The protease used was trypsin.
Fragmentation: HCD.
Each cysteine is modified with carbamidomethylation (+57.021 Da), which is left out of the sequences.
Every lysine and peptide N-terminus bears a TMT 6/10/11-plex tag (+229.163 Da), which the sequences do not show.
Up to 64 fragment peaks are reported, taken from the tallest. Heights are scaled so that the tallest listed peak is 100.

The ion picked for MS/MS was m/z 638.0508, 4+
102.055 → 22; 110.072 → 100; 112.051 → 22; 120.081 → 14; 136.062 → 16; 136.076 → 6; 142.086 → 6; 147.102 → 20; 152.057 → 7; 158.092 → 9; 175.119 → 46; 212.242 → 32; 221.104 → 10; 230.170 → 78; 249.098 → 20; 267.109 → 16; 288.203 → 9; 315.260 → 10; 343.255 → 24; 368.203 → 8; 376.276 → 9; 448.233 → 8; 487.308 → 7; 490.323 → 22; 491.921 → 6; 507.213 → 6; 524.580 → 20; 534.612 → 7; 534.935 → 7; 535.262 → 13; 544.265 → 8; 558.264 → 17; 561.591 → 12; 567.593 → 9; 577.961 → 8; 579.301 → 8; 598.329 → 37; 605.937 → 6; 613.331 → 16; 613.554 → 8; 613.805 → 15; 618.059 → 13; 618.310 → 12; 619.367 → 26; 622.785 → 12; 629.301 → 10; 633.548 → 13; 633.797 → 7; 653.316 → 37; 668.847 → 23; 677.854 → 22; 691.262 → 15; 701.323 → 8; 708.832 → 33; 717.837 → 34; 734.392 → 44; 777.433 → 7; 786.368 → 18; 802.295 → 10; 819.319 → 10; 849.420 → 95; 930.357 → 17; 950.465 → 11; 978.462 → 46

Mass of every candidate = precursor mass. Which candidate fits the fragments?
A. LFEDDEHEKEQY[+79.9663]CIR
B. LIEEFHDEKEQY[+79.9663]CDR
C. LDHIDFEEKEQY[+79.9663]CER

A.

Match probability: 0.99
Explained peaks: y1 (175.119), y2 (288.203), y3 (448.233), y4 (691.262), y5 (819.319), y7²⁺ (653.316), y8²⁺ (717.837), y9²⁺ (786.368), y9³⁺ (524.580), y10³⁺ (567.593), y11³⁺ (605.937), b1 (343.255), b2 (490.323), b3 (619.367), b4 (734.392), b5 (849.420), b6 (978.462), b7²⁺ (558.264), b8²⁺ (622.785), b9³⁺ (534.612), b12³⁺ (701.323), y1-NH3 (158.092), y5-NH3 (802.295), y6-H2O (930.357), y8-H2O²⁺ (708.832), a1 (315.260), a6 (950.465), precursor-H3PO4⁴⁺ (613.554), precursor-H2O⁴⁺ (633.548), precursor-NH3⁴⁺ (633.797), internal-EH-H2O (249.098), internal-EH (267.109), internal-EK (487.308), immonium E (102.055), immonium H (110.072), immonium F (120.081), immonium Y (136.076), whole tag (230.170), precursor-H3PO4⁴⁺ 13C (613.805)